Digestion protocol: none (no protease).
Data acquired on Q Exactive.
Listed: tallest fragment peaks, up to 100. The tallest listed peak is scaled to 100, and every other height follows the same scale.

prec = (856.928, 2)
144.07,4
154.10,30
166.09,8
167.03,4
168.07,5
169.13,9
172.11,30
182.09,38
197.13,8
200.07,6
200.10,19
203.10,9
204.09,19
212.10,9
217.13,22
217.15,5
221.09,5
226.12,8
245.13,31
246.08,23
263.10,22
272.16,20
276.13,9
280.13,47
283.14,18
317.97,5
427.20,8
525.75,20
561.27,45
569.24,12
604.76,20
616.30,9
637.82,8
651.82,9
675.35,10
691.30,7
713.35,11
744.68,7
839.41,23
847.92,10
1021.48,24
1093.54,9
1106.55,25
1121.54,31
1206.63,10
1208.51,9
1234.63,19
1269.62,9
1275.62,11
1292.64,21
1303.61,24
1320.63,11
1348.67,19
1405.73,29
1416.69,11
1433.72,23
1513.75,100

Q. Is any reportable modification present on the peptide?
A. Negative.

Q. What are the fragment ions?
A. y1 at 166.09; y2 at 280.13; y6 at 675.35; y10 at 1106.55; y11 at 1269.62; y12 at 1416.69; y13 at 1513.75; b2 at 200.10; b12 at 1320.63; b13 at 1433.72; y2-NH3 at 263.10; b2-H2O at 182.09; b4-NH3 at 427.20; b6-NH3 at 691.30; b9-NH3 at 1021.48; b11-H2O++ at 616.30; b12-NH3 at 1303.61; b12-H2O++ at 651.82; a2 at 172.11; a12 at 1292.64; a13 at 1405.73; prec-H2O++ at 847.92; internal PN at 212.10; internal PF-CO at 217.13; internal PF at 245.13; internal PNA at 283.14

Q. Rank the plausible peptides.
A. QAPFYTRSSPNALNF, probability 99%

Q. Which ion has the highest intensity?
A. m/z 1513.75 represents y13, namely the last 13 residues (PFYTRSSPNALNF), charge 1+.

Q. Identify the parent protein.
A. Endothelin-converting enzyme 1 (Ece1, Q4PZA2, Mus musculus), residues 583 to 597.